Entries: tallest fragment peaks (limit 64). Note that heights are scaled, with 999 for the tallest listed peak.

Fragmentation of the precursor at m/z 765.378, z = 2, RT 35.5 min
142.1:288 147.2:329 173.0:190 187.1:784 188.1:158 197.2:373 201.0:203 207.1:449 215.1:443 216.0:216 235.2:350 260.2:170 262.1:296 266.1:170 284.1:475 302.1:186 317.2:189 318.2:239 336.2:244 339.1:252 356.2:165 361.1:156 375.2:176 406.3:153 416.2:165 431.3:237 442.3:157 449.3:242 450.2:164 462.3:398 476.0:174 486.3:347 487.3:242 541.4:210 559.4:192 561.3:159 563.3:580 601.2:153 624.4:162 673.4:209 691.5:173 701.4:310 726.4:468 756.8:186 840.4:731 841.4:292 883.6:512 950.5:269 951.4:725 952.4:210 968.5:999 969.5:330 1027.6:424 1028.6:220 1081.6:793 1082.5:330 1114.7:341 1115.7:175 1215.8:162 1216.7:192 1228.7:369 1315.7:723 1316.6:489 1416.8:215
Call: ITSFLQNYTAEDK
Reliability: confident
PTMs: none
Elemental formula: C68H104N16O24
Calculated monoisotopic mass: 1528.7409 Da
Matched intensity: 54%
Backbone bonds with an ion: 11 of 12
Protein's organism: Ruminiclostridium cellulolyticum
Neutral mass: 1528.741 Da
Order not shown by the fragments: A10-E11
Peak assignments: 147.2 = y1; 187.1 = a2; 197.2 = b2-H2O; 215.1 = b2; 262.1 = y2; 284.1 = b3-H2O; 302.1 = b3; 431.3 = b4-H2O; 449.3 = b4; 462.3 = y4; 541.4 = y9^2; 563.3 = y5; 673.4 = b6-NH3; 726.4 = y6; 840.4 = y7; 841.4 = y7+i; 950.5 = b8-NH3 or y8-H2O; 968.5 = y8; 969.5 = y8+i; 1081.6 = y9; 1082.5 = y9+i; 1228.7 = y10; 1315.7 = y11; 1316.6 = y11+i; 1416.8 = y12

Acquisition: Conditions of this sample: organism: Ruminiclostridium cellulolyticum + Desulfovibrio vulgaris + Methanospirillum hungatei + Methanosaeta concilii; strain: H10 + Hildenborough + JF-1 + GP6; material: cells (quad-culture cell pellet); medium: modified VM medium with 10 g/L cellulose. The sample was digested using trypsin. Acquisition: HCD on LTQ Orbitrap Elite. Fragment masses are of low resolution, good to about 0.5 m/z.